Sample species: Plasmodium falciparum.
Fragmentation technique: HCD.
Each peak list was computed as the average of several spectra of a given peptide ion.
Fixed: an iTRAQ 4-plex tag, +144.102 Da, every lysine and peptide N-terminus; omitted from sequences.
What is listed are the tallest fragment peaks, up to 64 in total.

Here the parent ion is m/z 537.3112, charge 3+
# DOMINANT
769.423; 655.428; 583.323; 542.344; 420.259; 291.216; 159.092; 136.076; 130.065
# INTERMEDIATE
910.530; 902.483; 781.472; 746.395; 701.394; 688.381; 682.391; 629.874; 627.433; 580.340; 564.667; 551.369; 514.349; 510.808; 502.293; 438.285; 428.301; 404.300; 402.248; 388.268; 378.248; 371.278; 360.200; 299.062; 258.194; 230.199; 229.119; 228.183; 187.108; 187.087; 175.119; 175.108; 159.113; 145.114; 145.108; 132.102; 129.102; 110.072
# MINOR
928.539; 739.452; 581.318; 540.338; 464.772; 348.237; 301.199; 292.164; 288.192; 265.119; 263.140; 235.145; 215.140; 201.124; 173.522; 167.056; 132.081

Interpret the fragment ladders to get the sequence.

At charge 3+, a precursor m/z of 537.3112 gives a neutral mass of 1608.912 Da.

For the y series, read from the C-terminus and start from water plus a proton (19.018):
y1 291.216: +272.198 = K(+144.10)
y2 420.259: +129.043 = E
y3 583.323: +163.064 = Y
y4 682.391: +99.068 = V
y5 769.423: +87.032 = S
From the last y ion to the intact peptide (MH+): 840.50 = a gap, not read here

From a start of one proton (1.007), the b ions read from the N-terminal end:
b1 258.194: +257.187 = L/I with the terminal +144.10
b2 371.278: +113.084 = L/I
b3 428.301: +57.023 = G
b4 542.344: +114.043 = N
b5 655.428: +113.084 = L/I
b7 928.539: +273.111 = a gap that fits S + W (order open)

Across the two ladders, b 655.428 to the complement of y 769.423: 186.08 = W

We match the spectrum to LIGNLWSVYEK, calculated mass 1608.912 Da. These steps cannot tell L from I.

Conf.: secure
Explained peaks:
ion	m/z
Y immonium	136.076
whole tag	145.108
W immonium	159.092
internal SV-CO	159.113
internal SV	187.108
a1	230.199
internal VY-CO	235.145
b1	258.194
internal VY	263.140
y1	291.216
y3++	292.164
b2	371.278
y2-H2O	402.248
y2	420.259
b3	428.301
a4	514.349
b4	542.344
y3	583.323
a5	627.433
b5	655.428
y4	682.391
y5	769.423
b7-H2O	910.530
b7	928.539